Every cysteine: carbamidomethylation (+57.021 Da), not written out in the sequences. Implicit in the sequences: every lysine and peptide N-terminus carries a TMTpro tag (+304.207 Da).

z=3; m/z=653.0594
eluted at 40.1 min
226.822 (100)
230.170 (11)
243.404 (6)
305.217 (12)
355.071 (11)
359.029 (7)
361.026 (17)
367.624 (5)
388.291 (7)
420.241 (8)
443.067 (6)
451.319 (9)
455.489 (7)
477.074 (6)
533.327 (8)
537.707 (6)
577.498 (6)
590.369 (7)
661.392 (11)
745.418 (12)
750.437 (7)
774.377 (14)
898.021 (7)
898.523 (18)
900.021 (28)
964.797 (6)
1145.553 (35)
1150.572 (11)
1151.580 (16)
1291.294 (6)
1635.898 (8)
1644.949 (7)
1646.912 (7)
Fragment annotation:
- y1 +K, 451.32
- y4 +NQG, 750.44
- b1 +D, 420.24
- b2 +L, 533.33
- b6²⁺, 661.39
- b8-NH3²⁺, 745.42
- intact tag, 305.22
Proposed peptides:
  DLNKQNQGK (very likely)
Explained intensity: 16% | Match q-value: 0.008 | Neutral mass: 1956.156 Da

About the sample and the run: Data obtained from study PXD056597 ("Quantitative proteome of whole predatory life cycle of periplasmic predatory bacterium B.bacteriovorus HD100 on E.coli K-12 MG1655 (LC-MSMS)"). The specimen is from Bdellovibrio bacteriovorus HD100. Conditions of this sample: strain: HD100 and K-12 MG1655; material: cell pellet; genotype: wild type; medium: Ca/HEPES buffer. The protein sample was treated with trypsin for digestion. Analysis was carried out on Orbitrap Fusion Lumos.